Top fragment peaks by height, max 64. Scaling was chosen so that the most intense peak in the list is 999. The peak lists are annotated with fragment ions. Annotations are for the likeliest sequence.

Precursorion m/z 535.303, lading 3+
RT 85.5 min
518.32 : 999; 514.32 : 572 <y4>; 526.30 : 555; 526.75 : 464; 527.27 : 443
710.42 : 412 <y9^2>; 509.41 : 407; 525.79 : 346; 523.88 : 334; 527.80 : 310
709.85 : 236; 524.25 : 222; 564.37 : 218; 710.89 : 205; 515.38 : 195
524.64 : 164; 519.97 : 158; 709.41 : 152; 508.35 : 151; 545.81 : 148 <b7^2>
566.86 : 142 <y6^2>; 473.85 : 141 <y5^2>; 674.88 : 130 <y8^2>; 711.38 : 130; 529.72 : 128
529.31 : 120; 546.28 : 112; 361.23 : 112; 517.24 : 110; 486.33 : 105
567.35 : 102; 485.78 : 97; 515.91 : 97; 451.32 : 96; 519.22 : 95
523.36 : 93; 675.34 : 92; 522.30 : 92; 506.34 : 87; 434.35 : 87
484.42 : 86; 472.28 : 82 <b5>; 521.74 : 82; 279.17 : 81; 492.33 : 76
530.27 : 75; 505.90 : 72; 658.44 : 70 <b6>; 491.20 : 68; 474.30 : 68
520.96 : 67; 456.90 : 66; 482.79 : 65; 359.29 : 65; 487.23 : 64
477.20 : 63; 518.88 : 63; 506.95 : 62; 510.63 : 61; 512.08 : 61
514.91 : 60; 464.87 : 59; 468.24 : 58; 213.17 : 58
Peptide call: ALASEWK(itraq8)PEIR
Confidence: 55%
Measured neutral mass: 1602.887 Da

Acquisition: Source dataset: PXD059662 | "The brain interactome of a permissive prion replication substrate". The sample originates from Mus musculus. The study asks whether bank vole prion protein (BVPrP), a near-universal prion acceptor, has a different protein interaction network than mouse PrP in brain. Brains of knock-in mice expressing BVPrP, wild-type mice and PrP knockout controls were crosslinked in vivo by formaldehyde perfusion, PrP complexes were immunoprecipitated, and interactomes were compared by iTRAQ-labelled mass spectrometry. Sample details: material: brain; treatment: in vivo formaldehyde crosslinking (transcardiac perfusion); extract: anti-PrP immunoprecipitation eluate (HuM-D18 Fab), tryptic peptides. The proteins underwent trypsin digestion. Tandem mass spectra were obtained on Orbitrap Fusion by means of CID fragmentation. MS2 resolution: low (0.5 m/z tolerance).